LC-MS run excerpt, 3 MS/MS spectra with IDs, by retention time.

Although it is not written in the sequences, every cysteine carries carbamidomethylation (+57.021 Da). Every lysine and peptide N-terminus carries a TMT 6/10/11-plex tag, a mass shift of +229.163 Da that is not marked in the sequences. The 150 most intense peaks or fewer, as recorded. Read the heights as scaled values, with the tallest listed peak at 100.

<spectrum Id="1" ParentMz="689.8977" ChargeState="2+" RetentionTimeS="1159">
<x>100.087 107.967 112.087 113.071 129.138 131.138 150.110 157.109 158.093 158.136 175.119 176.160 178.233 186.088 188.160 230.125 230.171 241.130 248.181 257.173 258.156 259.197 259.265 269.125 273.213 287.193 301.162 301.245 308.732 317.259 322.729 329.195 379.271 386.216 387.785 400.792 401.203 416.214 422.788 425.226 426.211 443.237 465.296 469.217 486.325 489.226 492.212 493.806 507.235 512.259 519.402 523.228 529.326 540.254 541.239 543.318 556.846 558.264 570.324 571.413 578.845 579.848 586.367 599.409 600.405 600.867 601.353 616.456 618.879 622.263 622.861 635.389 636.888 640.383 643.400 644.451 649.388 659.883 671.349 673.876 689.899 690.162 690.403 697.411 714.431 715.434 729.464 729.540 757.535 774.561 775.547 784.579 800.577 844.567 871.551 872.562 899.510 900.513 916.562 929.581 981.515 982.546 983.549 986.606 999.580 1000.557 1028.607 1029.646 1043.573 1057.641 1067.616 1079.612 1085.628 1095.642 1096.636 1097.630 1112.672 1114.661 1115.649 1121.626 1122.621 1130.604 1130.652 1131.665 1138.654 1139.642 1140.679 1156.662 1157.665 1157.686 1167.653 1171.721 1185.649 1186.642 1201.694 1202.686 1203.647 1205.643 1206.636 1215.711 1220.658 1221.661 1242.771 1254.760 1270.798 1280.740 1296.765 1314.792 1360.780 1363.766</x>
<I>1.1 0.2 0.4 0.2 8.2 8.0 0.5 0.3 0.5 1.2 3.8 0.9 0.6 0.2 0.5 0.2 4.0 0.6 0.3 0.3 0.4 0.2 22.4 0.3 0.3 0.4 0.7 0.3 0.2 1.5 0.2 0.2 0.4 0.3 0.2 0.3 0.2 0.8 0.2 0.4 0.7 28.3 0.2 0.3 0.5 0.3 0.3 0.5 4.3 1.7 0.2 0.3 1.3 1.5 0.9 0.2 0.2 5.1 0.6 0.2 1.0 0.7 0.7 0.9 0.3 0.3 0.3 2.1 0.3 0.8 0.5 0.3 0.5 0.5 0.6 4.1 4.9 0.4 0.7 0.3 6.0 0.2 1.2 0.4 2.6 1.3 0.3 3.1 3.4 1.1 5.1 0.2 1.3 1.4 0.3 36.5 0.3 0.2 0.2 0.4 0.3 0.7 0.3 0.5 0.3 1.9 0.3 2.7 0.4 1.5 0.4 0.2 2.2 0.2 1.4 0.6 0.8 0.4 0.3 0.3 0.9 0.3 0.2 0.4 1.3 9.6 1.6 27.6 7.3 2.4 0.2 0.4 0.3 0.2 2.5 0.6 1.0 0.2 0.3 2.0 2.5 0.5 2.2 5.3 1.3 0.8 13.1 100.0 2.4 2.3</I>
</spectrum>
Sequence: GKLN[Deamidated]GGAM[Oxidation]R
Confidence: 99%
Matched peaks:
175.119,y1
507.235,y5
622.263,y6
287.193,b1
644.451,b2
757.535,b3
872.562,b4
929.581,b5
465.296,b5^2
986.606,b6
493.806,b6^2
1057.641,b7
529.326,b7^2
157.109,y1-H2O
158.093,y1-NH3
258.156,y2-CH4SO
329.195,y3-CH4SO
386.216,y4-CH4SO
443.237,y5-CH4SO
558.264,y6-CH4SO
671.349,y7-CH4SO
1028.607,y8-CH4SO
1140.679,b8-CH4SO
259.197,a1
616.456,a2
729.540,a3
844.567,a4
1029.646,a7
689.899,precursor^2
112.087,immonium R-NH3
230.171,intact tag
129.138,reporter ion
131.138,reporter ion
690.403,precursor^2 iso1

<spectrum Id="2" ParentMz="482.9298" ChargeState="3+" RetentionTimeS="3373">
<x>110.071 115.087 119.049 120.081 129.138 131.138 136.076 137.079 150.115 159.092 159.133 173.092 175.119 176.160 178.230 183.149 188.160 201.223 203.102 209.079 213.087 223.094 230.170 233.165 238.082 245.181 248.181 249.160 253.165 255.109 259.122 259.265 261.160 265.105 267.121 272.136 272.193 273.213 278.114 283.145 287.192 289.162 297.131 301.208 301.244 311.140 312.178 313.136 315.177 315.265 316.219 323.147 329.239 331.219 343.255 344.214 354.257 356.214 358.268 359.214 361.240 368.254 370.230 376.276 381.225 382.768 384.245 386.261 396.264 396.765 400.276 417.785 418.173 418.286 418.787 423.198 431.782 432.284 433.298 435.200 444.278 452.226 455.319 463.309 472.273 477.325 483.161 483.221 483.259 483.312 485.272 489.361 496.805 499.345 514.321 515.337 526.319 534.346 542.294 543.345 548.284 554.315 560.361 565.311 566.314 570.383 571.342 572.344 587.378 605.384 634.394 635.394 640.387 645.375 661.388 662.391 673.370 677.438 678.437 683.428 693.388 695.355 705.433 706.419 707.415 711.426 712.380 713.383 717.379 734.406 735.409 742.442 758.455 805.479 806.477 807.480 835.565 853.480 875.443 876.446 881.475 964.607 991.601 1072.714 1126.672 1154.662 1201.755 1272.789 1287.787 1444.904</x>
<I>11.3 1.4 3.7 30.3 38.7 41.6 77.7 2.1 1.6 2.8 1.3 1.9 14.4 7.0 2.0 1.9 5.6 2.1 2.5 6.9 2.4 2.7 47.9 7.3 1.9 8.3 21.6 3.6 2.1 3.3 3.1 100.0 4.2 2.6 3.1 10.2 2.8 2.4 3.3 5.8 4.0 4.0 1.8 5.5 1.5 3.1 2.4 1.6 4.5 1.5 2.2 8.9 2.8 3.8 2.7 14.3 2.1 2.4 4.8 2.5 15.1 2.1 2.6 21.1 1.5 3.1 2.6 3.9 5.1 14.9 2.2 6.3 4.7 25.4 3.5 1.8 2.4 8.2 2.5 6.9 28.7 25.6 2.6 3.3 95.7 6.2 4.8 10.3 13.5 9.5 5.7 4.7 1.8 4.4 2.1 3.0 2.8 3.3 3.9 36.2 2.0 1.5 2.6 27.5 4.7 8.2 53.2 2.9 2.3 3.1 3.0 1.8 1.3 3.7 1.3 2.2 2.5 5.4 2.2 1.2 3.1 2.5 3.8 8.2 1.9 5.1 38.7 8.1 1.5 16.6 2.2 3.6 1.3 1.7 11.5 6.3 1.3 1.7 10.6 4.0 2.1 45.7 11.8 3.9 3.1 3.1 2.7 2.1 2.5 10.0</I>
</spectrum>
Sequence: GGQVYFLYNR via the M+1 peak
Confidence: 99%
Matched peaks:
175.119,y1
289.162,y2
452.226,y3
565.311,y4
712.380,y5
875.443,y6
287.192,b1
344.214,b2
472.273,b3
571.342,b4
734.406,b5
881.475,b6
272.136,y2-NH3
435.200,y3-NH3
548.284,y4-NH3
695.355,y5-NH3
554.315,b4-NH3
717.379,b5-NH3
316.219,a2
444.278,a3
543.345,a4
853.480,a6
233.165,internal FL-CO
261.160,internal FL
278.114,internal YN
283.145,internal YF-CO
311.140,internal YF
120.081,immonium F
136.076,immonium Y
230.170,intact tag
129.138,reporter ion
131.138,reporter ion
137.079,immonium Y iso1
566.314,y4 iso1
572.344,b4 iso1
713.383,y5 iso1
735.409,b5 iso1
876.446,y6 iso1

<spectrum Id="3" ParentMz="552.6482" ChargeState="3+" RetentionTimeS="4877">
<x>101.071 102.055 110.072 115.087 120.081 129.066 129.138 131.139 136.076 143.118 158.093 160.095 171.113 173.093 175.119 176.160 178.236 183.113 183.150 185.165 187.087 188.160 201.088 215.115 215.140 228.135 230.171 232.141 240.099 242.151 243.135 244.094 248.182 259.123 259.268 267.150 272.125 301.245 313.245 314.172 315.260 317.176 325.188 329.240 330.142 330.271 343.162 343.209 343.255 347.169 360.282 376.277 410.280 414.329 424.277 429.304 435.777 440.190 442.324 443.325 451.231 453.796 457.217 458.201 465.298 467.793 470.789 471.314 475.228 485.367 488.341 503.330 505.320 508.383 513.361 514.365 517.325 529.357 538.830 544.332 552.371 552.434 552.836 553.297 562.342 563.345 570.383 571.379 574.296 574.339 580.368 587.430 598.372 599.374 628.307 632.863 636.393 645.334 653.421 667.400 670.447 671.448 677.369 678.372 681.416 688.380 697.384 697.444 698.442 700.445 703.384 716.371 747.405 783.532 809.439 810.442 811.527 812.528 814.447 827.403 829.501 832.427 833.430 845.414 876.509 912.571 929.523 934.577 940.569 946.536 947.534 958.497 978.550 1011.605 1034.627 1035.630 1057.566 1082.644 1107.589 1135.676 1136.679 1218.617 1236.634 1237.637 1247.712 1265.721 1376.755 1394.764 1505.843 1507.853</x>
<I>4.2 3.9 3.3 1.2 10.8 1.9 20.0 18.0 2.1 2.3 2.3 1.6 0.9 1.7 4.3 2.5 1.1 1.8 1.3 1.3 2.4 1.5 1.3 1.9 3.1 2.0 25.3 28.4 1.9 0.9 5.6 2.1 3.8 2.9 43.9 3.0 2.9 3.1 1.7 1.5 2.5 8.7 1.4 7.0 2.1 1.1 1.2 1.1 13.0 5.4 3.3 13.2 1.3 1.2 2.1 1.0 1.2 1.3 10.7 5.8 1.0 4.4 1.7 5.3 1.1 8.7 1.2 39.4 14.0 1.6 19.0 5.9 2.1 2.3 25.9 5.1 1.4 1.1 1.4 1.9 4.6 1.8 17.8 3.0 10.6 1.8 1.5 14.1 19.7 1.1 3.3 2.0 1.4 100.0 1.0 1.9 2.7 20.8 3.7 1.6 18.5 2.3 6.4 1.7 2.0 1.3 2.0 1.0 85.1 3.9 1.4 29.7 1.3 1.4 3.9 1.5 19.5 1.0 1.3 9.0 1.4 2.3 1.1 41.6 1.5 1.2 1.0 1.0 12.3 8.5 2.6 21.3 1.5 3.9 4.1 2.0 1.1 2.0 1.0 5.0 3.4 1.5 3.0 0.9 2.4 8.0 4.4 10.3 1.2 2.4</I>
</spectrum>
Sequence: LQQVIEAAVQN[Deamidated]GR
Confidence: 99%
Matched peaks:
175.119,y1
232.141,y2
347.169,y3
475.228,y4
574.296,y5
645.334,y6
716.371,y7
845.414,y8
958.497,y9
1057.566,y10
343.255,b1
471.314,b2
599.374,b3
698.442,b4
811.527,b5
940.569,b6
1011.605,b7
1082.644,b8
158.093,y1-NH3
215.115,y2-NH3
330.142,y3-NH3
457.217,y4-H2O
458.201,y4-NH3
628.307,y6-NH3
827.403,y8-H2O
681.416,b4-NH3
315.260,a1
571.379,a3
670.447,a4
783.532,a5
912.571,a6
143.118,internal AV-CO
171.113,internal AV
173.093,internal EA-CO
201.088,internal EA
215.140,internal IE-CO
228.135,internal QV
242.151,internal AAV
243.135,internal IE
244.094,internal QN[Deamidated]
272.125,internal EAA
314.172,internal IEA
343.162,internal VQN[Deamidated]
101.071,immonium Q
102.055,immonium E
230.171,intact tag
129.138,reporter ion
131.139,reporter ion
671.448,a4 iso1
812.528,b5 iso1

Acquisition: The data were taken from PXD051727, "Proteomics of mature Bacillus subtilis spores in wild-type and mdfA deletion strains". Taxon: Bacillus subtilis PY79. Sample conditions: strain: PY79; material: mature spores; extract: high pH reversed-phase peptide fraction; fraction: 5. Peptides were generated by digestion with trypsin. Tandem mass spectra were obtained on Orbitrap Fusion.